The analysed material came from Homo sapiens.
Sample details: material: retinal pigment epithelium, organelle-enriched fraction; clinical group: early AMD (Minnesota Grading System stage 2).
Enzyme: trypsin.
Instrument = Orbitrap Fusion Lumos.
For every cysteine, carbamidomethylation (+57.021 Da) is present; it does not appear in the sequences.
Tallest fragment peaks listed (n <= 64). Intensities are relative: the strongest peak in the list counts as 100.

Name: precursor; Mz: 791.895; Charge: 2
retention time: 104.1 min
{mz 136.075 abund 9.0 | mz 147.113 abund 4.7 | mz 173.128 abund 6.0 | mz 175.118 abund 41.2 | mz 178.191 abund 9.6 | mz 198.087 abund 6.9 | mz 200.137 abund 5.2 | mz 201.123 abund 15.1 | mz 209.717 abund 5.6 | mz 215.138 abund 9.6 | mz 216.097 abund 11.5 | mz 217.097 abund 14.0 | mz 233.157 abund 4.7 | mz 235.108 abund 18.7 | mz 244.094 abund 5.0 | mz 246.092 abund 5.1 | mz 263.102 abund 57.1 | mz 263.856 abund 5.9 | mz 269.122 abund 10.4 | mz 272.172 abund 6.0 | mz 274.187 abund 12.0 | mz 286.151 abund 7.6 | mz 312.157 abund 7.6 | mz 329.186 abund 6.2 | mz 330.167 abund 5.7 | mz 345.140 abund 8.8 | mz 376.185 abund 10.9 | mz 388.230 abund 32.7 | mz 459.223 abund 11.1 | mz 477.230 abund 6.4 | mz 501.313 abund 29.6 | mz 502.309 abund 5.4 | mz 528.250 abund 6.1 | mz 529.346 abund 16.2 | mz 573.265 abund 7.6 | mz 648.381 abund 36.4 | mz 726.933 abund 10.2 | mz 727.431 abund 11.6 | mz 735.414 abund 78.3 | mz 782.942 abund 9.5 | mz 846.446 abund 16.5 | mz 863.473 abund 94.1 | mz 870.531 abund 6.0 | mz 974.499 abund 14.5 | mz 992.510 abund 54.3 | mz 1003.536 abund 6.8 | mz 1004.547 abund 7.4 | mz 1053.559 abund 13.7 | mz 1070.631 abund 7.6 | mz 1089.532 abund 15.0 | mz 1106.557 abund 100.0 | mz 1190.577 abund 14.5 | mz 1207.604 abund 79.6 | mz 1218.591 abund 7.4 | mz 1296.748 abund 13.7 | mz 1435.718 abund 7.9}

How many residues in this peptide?
Peptide length = 13 residues.

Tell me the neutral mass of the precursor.
M = (m/z − 1.00728) × 2 = 1581.775 Da.

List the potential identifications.
FDLTNEQSFLNVR
Confidence: 0.99

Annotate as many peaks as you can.
mz,ion
175.118,y1
198.087,TN-H2O internal
215.138,LT internal
216.097,TN internal
235.108,a2
244.094,NE internal
263.102,b2
274.187,y2
312.157,DLT-H2O internal
330.167,DLT internal
345.140,TNE internal
376.185,b3
388.230,y3
459.223,b4-H2O
477.230,b4
501.313,y4
573.265,b5-H2O
648.381,y5
735.414,y6
846.446,y7-NH3
863.473,y7
974.499,y8-H2O
992.510,y8
1089.532,y9-NH3
1106.557,y9
1190.577,y10-NH3
1207.604,y10
1435.718,y12

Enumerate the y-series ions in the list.
y1, y2, y3, y4, y5, y6, y7, y8, y9, y10 and y12.

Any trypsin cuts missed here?
None present.

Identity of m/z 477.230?
m/z 477.230 = b4; the first 4 residues (FDLT), charge 1+.

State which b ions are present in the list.
b2, b3 and b4.